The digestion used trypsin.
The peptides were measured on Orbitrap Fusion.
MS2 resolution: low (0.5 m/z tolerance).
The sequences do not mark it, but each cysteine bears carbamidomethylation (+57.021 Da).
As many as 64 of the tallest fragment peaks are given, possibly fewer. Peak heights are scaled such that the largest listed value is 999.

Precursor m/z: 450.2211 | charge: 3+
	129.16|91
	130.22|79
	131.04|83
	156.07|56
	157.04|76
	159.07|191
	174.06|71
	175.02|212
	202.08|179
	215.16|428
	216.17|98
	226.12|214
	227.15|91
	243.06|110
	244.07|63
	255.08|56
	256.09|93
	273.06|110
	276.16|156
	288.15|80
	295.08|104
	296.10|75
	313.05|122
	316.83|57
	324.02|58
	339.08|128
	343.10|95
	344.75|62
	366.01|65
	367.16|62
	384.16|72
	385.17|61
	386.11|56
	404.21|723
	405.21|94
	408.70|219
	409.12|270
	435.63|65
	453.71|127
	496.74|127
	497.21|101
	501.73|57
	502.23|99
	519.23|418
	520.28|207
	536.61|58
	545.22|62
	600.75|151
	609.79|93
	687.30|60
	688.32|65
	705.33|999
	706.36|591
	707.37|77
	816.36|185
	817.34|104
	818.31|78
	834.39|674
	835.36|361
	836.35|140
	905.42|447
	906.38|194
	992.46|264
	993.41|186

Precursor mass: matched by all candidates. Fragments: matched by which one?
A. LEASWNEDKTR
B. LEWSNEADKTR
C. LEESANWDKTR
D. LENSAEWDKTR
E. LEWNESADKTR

Answer D: LENSAEWDKTR. How many b and y ions does each candidate match? 5 for A, 6 for B, 6 for C, 11 for D and 7 for E.

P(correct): 99%
Peak assignments:
- y1, 175.02
- y2, 276.16
- y3, 404.21
- y4, 519.23
- y5, 705.33
- y6, 834.39
- y7, 905.42
- y7^2, 453.71
- y8, 992.46
- y8^2, 496.74
- b2, 243.06
- y1-H2O, 157.04
- y4-NH3, 502.23
- y5-H2O, 687.30
- y5-NH3, 688.32
- y6-H2O, 816.36
- y6-H2O^2, 408.70
- b3-H2O, 339.08
- a2, 215.16
- imm. W, 159.07
- y3+i, 405.21
- y5+i, 706.36
- y6-H2O+i, 817.34
- y6+i, 835.36
- y7+i, 906.38
- y8+i, 993.41